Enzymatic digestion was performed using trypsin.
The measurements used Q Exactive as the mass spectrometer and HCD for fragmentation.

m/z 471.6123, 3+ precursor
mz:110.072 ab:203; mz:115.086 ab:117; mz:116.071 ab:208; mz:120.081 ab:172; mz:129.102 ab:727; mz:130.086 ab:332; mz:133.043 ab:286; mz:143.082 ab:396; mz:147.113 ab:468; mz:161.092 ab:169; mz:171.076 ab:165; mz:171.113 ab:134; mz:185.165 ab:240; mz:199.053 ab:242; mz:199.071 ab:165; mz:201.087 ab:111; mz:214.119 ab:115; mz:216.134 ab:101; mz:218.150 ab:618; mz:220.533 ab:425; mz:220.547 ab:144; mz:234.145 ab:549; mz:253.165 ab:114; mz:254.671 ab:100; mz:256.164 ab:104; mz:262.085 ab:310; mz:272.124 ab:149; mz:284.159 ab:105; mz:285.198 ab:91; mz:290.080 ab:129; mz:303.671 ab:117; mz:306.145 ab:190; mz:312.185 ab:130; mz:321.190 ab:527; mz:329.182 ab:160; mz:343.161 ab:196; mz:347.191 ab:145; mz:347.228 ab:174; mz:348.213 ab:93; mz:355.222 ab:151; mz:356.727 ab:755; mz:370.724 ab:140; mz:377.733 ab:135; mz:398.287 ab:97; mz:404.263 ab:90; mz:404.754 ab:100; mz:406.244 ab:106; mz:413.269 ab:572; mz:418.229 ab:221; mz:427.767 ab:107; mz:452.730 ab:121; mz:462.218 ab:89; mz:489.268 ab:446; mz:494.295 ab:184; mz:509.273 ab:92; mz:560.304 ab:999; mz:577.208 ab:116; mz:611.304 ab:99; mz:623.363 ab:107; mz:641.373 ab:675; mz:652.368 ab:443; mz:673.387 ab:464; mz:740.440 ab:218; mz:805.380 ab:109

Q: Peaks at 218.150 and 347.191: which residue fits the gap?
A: The gap comes to 129.041. The residue that fits is glutamate (E), residue mass 129.043.

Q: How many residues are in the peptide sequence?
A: Number of residues: 13.

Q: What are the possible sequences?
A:
1. IRKQDVLAAAEAK - 99%

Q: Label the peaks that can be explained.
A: y1 at 147.113, y2 at 218.150, y3 at 347.191, y4 at 418.229, y5 at 489.268, y6 at 560.304, y7 at 673.387, b3 at 398.287, b5 at 641.373, b5++ at 321.190, b6 at 740.440, b6++ at 370.724, y1-H2O at 129.102, y1-NH3 at 130.086, y3-H2O at 329.182, b2-NH3 at 253.165, b4-H2O++ at 254.671, b5-H2O at 623.363, b5-H2O++ at 312.185, int AAA at 214.119, int LAA at 256.164, int AAE at 272.124, int QDV at 343.161

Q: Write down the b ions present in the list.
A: b3, b5 and b6.

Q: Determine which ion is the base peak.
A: The ion y6 accounts for m/z 560.304: the last 6 residues (AAAEAK), charge 1+.